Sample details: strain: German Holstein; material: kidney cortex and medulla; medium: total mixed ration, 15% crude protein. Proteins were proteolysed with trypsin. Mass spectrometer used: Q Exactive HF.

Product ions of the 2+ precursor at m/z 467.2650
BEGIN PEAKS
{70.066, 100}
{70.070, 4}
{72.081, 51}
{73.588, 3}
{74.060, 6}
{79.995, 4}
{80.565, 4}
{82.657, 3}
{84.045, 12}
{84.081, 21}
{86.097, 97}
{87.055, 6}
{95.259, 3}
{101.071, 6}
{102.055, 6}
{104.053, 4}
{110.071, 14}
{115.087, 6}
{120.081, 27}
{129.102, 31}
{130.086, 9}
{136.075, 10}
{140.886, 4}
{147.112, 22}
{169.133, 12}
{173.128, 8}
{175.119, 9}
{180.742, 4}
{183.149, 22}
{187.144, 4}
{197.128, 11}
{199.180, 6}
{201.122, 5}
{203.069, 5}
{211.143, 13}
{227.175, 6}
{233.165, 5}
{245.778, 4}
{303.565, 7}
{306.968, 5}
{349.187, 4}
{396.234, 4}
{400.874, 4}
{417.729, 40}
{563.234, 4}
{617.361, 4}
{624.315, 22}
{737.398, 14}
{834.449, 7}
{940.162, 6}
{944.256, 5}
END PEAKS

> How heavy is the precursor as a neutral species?
932.515 Da [(m/z − 1.00728) × 2].

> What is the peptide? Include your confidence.
1. VPLFQAMK: very high, 98%

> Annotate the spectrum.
{"y1+": 147.11, "y3+": 349.19, "y5+": 624.32, "y6+": 737.40, "y7+": 834.45, "y7++": 417.73, "b2+": 197.13, "y1-H2O+": 129.10, "y1-NH3+": 130.09, "a2+": 169.13, "internal PL-CO": 183.15, "internal PL": 211.14, "immonium P": 70.07, "immonium V": 72.08, "immonium Q-NH3": 84.05, "immonium K-NH3": 84.08, "immonium L/I": 86.10, "immonium Q": 101.07, "immonium M": 104.05, "immonium F": 120.08}

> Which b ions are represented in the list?
b2.

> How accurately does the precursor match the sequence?
The deviation from the calculated m/z of 467.2650 is +0.1 ppm.